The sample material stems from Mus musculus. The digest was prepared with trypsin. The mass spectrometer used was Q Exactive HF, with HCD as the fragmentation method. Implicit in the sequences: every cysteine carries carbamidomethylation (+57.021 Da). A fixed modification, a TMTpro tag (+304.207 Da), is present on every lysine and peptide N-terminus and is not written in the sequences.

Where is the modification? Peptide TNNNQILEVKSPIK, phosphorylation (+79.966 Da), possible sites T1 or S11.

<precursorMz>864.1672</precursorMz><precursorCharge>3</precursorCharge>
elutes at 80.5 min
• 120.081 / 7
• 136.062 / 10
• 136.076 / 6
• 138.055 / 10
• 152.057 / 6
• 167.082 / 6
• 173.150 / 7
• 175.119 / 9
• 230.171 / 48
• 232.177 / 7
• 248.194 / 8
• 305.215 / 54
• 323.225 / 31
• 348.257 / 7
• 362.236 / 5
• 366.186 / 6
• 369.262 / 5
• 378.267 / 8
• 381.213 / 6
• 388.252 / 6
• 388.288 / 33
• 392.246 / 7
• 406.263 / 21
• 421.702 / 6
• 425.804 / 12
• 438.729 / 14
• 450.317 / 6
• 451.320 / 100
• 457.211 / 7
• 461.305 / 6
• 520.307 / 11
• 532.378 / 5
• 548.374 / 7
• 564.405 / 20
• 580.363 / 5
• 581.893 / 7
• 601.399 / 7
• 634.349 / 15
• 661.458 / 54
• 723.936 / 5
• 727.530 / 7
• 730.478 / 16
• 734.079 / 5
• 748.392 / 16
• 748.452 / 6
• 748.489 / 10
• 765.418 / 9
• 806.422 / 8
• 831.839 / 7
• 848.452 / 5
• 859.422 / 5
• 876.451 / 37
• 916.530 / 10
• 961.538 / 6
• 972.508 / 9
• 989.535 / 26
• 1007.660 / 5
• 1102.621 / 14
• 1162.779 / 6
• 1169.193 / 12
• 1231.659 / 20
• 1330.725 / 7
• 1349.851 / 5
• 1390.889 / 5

The answer is S11, corresponding to TNNNQILEVKS(+79.97)PIK. Checked against b1 at 406.263, b5 at 876.451 and b6 at 989.535: S11 fits, no fit for T1.

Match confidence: almost certain, 99%
Fragment ions:
305.22  whole tag
378.27  a1
406.26  b1
451.32  y1
520.31  b2
532.38  internal-VK
564.41  y2
581.89  y5-H3PO4++
634.35  b3
661.46  y3
730.48  y4-H3PO4
748.39  b4
848.45  a5
859.42  b5-NH3
876.45  b5
916.53  b11-H3PO4++
961.54  a6
972.51  b6-NH3
989.54  b6
1102.62  b7
1162.78  y5-H3PO4
1231.66  b8
1330.73  b9
1390.89  y7-H3PO4